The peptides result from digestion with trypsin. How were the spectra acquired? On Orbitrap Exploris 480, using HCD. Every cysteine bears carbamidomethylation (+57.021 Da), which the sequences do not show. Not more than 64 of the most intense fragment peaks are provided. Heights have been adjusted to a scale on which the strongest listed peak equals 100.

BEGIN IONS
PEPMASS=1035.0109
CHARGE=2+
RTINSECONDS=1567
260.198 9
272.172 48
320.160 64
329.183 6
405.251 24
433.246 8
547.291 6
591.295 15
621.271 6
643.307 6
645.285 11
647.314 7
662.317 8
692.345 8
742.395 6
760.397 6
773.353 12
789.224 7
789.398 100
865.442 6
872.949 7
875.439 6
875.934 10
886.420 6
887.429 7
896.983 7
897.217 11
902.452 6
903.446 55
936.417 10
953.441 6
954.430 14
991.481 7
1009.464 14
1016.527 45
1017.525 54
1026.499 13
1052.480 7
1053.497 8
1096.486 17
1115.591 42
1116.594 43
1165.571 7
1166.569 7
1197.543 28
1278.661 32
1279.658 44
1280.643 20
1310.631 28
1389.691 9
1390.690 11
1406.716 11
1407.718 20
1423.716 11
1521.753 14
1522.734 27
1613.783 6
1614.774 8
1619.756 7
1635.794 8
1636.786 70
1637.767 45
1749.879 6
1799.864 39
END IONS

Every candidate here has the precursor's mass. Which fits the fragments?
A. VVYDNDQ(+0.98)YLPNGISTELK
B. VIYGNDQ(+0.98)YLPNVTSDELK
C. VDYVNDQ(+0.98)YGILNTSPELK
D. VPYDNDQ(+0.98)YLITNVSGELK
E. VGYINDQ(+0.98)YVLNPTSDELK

Candidate E.

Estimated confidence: very likely, 95%
Fragment matches: 260.198 y2, 320.160 b3, 405.251 a4, 433.246 b4, 547.291 b5, 591.295 y5, 645.285 b6-NH3, 662.317 b6, 692.345 y6, 773.353 b7-H2O, 789.398 y7, 875.439 y15++, 875.934 y15++ isotope, 886.420 y8-NH3, 887.429 y8-NH3 isotope, 903.446 y8, 936.417 b8-H2O, 954.430 b8, 1016.527 y9, 1017.525 y9 isotope, 1026.499 precursor-NH3++, 1053.497 b9, 1115.591 y10, 1116.594 y10 isotope, 1166.569 b10, 1278.661 y11, 1279.658 y11 isotope, 1389.691 y12-H2O, 1390.690 y12-NH3, 1407.718 y12, 1522.734 y13, 1619.756 y14-NH3, 1636.786 y14, 1749.879 y15